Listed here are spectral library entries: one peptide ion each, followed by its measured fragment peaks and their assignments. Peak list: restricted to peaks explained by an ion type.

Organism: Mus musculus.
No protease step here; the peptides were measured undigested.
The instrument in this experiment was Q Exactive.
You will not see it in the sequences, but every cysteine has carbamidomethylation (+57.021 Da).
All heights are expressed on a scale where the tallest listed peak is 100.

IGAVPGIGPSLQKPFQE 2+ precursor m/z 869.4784
102.06=4 "immonium E"; 120.08=12 "immonium F"; 143.12=11 "a(2)+"; 148.06=3 "y(1)+"
155.08=8 "internal-PG"; 171.11=14 "b(2)+"; 201.12=2 "internal-SL"; 228.13=3 "internal-GAV"
242.15=27 "b(3)+"; 268.17=4 "internal-AVP"; 313.22=15 "a(4)+"; 325.19=3 "internal-GAVP"
341.22=6 "b(4)+"; 520.24=6 "y(4)+"; 554.33=2 "internal-PSLQK"; 648.33=5 "y(5)+"
1073.56=6 "y(9)+"; 1130.58=18 "y(10)+"; 1380.71=4 "y(13)-NH3+"; 1397.74=100 "y(13)+"
1737.95=12 "precursor+"
Match probability: 0.99

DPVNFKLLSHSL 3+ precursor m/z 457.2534
110.07=41 "immonium H"; 120.08=64 "immonium F"; 169.13=40 "internal-PV-CO"; 185.09=50 "a(2)+"
197.13=23 "internal-PV"; 201.12=100 "y(2)-H2O+"; 213.09=21 "b(2)+"; 214.12=14 "internal-VN"
219.13=16 "y(2)+"; 225.10=21 "internal-SH"; 311.17=14 "internal-PVN"; 338.18=12 "y(3)-H2O+"
425.21=15 "y(4)-H2O+"; 443.22=37 "y(4)+"; 538.30=12 "y(5)-H2O+"; 556.31=38 "y(5)+"
651.38=12 "y(6)-H2O+"; 669.39=36 "y(6)+"; 1058.59=34 "y(9)+"; 1139.66=21 "y(10)-H2O+"
1157.67=46 "y(10)+"; 1236.70=20 "y(11)-H2O+"; 1254.70=71 "y(11)+"
Match probability: 0.99

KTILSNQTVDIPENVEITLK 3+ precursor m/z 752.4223
101.07=3 "immonium Q"; 102.06=3 "immonium E"; 129.10=23 "y(1)-H2O+"; 147.11=5 "y(1)+"
173.13=3 "internal-LS-CO"; 199.11=6 "internal-PE-CO"; 201.12=5 "internal-LS"; 227.10=5 "internal-PE"
341.14=3 "internal-PEN"; 456.32=6 "b(4)+"; 474.33=3 "y(4)+"; 569.25=5 "internal-PENVE"
603.37=4 "y(5)+"; 785.44=5 "b(7)+"; 816.49=6 "y(7)+"; 868.49=9 "b(8)-H2O+"
886.50=6 "b(8)+"; 945.53=4 "y(8)+"; 985.55=3 "b(9)+"; 1042.58=100 "y(9)+"
1082.57=3 "b(10)-H2O+"; 1100.59=32 "b(10)+"; 1213.67=10 "b(11)+"; 1270.69=10 "y(11)+"
Match probability: 0.99

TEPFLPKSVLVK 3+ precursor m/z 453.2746
102.06=10 "immonium E"; 120.08=25 "immonium F"; 129.10=47 "y(1)-H2O+"; 130.09=13 "y(1)-NH3+"
147.11=19 "y(1)+"; 203.10=73 "a(2)+"; 217.13=32 "internal-PF-CO"; 226.15=7 "internal-PK"
231.10=26 "b(2)+"; 245.13=55 "internal-PF"; 246.18=5 "y(2)+"; 358.21=14 "internal-PFL"
525.34=10 "internal-PKSVL"; 545.37=5 "y(5)+"; 624.41=13 "internal-PKSVLV"; 770.51=73 "y(7)+"
883.59=26 "y(8)+"; 1127.72=100 "y(10)+"; 1238.75=9 "y(11)-H2O+"
Match probability: 0.99

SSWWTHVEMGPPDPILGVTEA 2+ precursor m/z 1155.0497
155.08=20 "internal-GP"; 159.09=24 "immonium W"; 183.15=44 "internal-PI-CO"; 201.09=21 "y(2)-H2O+"
203.10=21 "internal-TE-CO"; 211.14=22 "internal-PI"; 231.10=80 "internal-TE"; 310.14=23 "internal-PPD"
320.14=53 "y(3)+"; 589.31=39 "y(6)+"; 755.82=29 "b(13)++"; 785.33=19 "b(6)+"
799.45=23 "y(8)+"; 884.40=53 "b(7)+"; 1013.44=56 "b(8)+"; 1108.57=31 "y(11)+"
1144.47=100 "b(9)+"; 1201.49=68 "b(10)+"; 1510.63=35 "b(13)+"; 1607.69=62 "b(14)+"
Match probability: 0.99